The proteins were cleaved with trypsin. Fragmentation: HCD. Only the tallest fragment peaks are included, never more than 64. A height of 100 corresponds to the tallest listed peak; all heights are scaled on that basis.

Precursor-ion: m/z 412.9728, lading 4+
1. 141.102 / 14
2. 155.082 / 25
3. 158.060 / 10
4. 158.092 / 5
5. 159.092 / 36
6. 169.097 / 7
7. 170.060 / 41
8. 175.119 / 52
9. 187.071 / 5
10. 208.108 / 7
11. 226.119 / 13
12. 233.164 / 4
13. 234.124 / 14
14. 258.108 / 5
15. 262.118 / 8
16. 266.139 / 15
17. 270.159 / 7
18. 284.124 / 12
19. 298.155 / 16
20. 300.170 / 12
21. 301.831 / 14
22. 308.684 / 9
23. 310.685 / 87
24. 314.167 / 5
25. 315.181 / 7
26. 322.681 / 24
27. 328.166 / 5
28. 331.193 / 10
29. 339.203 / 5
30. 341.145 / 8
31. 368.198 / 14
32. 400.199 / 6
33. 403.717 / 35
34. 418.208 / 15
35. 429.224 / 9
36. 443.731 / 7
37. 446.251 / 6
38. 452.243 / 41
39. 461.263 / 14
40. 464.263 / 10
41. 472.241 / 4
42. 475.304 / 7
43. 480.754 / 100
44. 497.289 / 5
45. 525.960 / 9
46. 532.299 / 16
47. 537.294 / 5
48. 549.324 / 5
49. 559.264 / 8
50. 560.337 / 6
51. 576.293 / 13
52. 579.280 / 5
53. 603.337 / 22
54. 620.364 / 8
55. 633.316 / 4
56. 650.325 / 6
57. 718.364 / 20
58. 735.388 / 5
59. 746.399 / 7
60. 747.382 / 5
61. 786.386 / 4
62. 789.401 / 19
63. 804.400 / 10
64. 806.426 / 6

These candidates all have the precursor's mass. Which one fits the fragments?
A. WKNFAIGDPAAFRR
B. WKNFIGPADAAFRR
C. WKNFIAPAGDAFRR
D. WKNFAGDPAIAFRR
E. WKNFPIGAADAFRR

Final answer: B, WKNFIGPADAAFRR. Count of matched b and y ions: 9 for A, 17 for B, 8 for C, 7 for D and 11 for E.

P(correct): 99%
Fragment ions:
m/z 141.102: internal-PA-CO
m/z 155.082: internal-GP
m/z 158.092: b2++
m/z 159.092: imm W
m/z 169.097: internal-PA
m/z 175.119: y1
m/z 187.071: internal-AD
m/z 226.119: internal-GPA
m/z 234.124: internal-NF-CO
m/z 258.108: internal-ADA
m/z 262.118: internal-NF
m/z 284.124: internal-PAD
m/z 298.155: b2-NH3
m/z 301.831: y8+++
m/z 310.685: y5++
m/z 315.181: b2
m/z 339.203: internal-IGPA
m/z 341.145: internal-GPAD
m/z 368.198: y6++
m/z 403.717: y7++
m/z 429.224: b3
m/z 443.731: y8-NH3++
m/z 446.251: internal-AAFR
m/z 452.243: y8++
m/z 461.263: y3-NH3
m/z 472.241: y9-NH3++
m/z 480.754: y9++
m/z 532.299: y4-NH3
m/z 537.294: y10++
m/z 549.324: y4
m/z 559.264: b4-NH3
m/z 576.293: b4
m/z 603.337: y5-NH3
m/z 620.364: y5
m/z 718.364: y6-NH3
m/z 735.388: y6
m/z 746.399: b6
m/z 789.401: y7-NH3
m/z 806.426: y7